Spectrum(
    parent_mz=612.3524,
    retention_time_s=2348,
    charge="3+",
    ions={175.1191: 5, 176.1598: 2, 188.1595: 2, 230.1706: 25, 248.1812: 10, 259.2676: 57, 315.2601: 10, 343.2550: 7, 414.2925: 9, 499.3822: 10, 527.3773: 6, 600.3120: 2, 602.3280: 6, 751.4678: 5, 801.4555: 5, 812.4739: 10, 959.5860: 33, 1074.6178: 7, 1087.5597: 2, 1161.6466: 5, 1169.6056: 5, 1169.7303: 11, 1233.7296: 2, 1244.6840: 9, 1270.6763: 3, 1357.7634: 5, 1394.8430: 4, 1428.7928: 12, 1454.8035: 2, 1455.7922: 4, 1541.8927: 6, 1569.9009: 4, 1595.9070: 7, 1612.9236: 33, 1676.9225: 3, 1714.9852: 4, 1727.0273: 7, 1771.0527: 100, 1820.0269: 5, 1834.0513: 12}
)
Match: (tmt)-IAIM(ox)SDK(tmt)PQTTR - secure
Molecular formula: C73[13C]8H141N19[15N]2O24S
Matched intensity: 37%
Cleavages seen: 8 of 11
From protein: GTPase Era (era, P42182)
Protein positions: 33-44
Observed mass: 1834.035 Da
Order not fixed by the main ion series: P8-T11
Fragment ions:
175.1191,y1
602.3280,y5
959.5860,y6
1074.6178,y7
1161.6466,y8
343.2550,b1
414.2925,b2
527.3773,b3
1233.7296,b7
1244.6840,y9-64
1357.7634,y10-64
812.4739,b6-64
1169.7303,b7-64
1394.8430,b9-64
1541.8927,b10-18
315.2601,a1
499.3822,a3
230.1706,intact tag

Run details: The sample derives from Bacillus subtilis PY79. Recorded for this sample: strain: PY79; material: mature spores; extract: high pH reversed-phase peptide fraction; fraction: 7. Protease for the digest: trypsin. Instrument for these spectra: Orbitrap Fusion.